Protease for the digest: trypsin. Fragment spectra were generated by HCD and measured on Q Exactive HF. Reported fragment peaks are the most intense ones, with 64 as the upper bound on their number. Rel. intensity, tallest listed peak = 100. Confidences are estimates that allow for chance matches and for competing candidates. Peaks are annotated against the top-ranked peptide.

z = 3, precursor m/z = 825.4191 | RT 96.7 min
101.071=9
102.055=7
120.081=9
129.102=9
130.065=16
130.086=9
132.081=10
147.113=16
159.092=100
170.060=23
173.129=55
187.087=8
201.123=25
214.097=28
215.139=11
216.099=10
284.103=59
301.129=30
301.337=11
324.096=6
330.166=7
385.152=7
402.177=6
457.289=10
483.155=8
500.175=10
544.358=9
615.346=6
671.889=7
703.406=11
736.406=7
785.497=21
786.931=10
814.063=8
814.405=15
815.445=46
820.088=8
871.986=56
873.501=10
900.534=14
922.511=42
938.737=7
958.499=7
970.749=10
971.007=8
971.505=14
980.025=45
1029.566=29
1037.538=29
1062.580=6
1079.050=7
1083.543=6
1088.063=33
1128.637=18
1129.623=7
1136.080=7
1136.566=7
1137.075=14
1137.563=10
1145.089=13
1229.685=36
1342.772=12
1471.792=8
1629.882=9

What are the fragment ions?
147.113 is y1 +K; 544.358 is y5; 785.497 is y7 +QL; 900.534 is y8 +D; 1029.566 is y9 +E; 1128.637 is y10 +V; 1229.685 is y11 +T; 615.346 is y11++; 1342.772 is y12 +I; 671.889 is y12++; 736.406 is y13++ +E; 786.931 is y14++ +T; 1629.882 is y15 +G; 815.445 is y15++; 871.986 is y16++ +L; 922.511 is y17++ +T; 301.129 is b2 +WN; 402.177 is b3 +T; 129.102 is y1-H2O; 130.086 is y1-NH3; 1079.050 is y20-NH3++; 1136.080 is y21-NH3++; 284.103 is b2-NH3; 385.152 is b3-NH3; 500.175 is b4-NH3; 173.129 is TV-CO internal; 201.123 is TV internal; 215.139 is TL internal; 216.099 is NT internal; 330.166 is TVE internal; 101.071 is Q immonium; 102.055 is E immonium; 159.092 is W immonium

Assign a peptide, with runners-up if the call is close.
WNTDNTLGTEITVEDQLARGLK, 98%

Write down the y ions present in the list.
y1, y5, y7, y8, y9, y10, y11, y12, y13, y14, y15, y16 and y17.

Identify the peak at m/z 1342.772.
m/z 1342.772 corresponds to y12, i.e. the last 12 residues (ITVEDQLARGLK), charge 1+.